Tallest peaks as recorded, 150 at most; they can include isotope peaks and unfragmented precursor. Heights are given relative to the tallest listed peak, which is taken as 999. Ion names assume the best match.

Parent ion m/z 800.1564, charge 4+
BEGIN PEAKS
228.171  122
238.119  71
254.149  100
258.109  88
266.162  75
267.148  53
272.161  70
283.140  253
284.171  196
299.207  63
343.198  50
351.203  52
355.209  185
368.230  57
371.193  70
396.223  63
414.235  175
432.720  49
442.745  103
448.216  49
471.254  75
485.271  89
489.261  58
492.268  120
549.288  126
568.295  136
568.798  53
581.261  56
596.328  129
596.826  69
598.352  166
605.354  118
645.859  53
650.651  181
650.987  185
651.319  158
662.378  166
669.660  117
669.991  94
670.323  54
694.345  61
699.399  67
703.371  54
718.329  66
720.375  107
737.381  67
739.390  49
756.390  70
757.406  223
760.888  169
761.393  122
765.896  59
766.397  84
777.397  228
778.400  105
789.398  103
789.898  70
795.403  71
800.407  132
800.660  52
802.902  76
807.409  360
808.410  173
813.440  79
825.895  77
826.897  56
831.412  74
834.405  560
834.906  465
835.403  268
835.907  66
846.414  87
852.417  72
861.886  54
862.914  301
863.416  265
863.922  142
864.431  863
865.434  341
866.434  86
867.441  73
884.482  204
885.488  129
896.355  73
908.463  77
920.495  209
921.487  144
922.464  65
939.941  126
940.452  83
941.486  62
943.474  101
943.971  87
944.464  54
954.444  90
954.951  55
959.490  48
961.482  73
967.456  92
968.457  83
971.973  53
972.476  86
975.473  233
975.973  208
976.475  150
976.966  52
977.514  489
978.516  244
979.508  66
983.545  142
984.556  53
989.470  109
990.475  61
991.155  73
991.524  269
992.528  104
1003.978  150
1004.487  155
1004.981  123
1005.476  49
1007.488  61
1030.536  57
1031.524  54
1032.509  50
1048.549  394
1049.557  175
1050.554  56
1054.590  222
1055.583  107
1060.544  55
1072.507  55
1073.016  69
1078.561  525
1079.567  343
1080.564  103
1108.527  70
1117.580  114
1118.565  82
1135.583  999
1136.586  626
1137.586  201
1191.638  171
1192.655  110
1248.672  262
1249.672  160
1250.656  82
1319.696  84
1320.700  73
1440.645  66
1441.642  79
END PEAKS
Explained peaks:
228.171	b2
254.149	int ALS-H2O
258.109	int ADA
266.162	y2-H2O
267.148	y2-NH3
272.161	int ALS
283.140	int PNA
284.171	y2
299.207	b3
343.198	int ALSA
355.209	y3
371.193	int ADAL
396.223	b4-H2O
414.235	b4
432.720	y7^2
442.745	b9^2
485.271	b5
489.261	y8^2
549.288	y4
568.295	y10^2
568.798	y10^2+i
596.328	b12^2
596.826	b12^2+i
598.352	b6
645.859	b13^2
650.651	b19^3
650.987	b19^3+i
651.319	b19^3+2i
662.378	y5
669.660	y18^3
669.991	y18^3+i
670.323	y18^3+2i
699.399	b7
703.371	b14^2
760.888	b15^2
761.393	b15^2+i
765.896	y14^2
766.397	y14^2+i
777.397	y6
778.400	y6+i
813.440	b8
825.895	b16-NH3^2
834.405	b16^2
834.906	b16^2+i
835.403	b16^2+2i
835.907	b16^2+3i
846.414	y7-H2O
864.431	y7
865.434	y7+i
866.434	y7+2i
867.441	y7+3i
884.482	b9
885.488	b9+i
939.941	b18^2
954.444	y17^2
954.951	y17^2+i
959.490	y8-H2O
975.473	b19^2
975.973	b19^2+i
976.475	b19^2+2i
977.514	y8
978.516	y8+i
983.545	b10
984.556	b10+i
1003.978	y18^2
1004.487	y18^2+i
1004.981	y18^2+2i
1005.476	y18^2+3i
1030.536	y9-H2O
1031.524	y9-NH3
1048.549	y9
1049.557	y9+i
1050.554	y9+2i
1054.590	b11
1072.507	y19^2
1073.016	y19^2+i
1117.580	y10-H2O
1118.565	y10-NH3
1135.583	y10
1136.586	y10+i
1137.586	y10+2i
1191.638	b12
1248.672	y11
1249.672	y11+i
1319.696	y12
1320.700	y12+i
Peptide candidates:
1) KVADALTNAVAHVDDM(ox)PNALSALSDLH(cam)AHK - 0.60
2) KVADALTNAVAHVDDM(ox)PNALSALSD(cam)LHAHK - 0.10
Same sequence; the site is what is uncertain.

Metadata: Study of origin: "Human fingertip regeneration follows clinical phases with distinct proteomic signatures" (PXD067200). The sample was prepared from Homo sapiens. The sample: material: wound fluid; clinical group: fingertip amputation wound; treatment: silicone finger cap. Peptides were generated by digestion with trypsin. Instrument of acquisition: Q Exactive HF.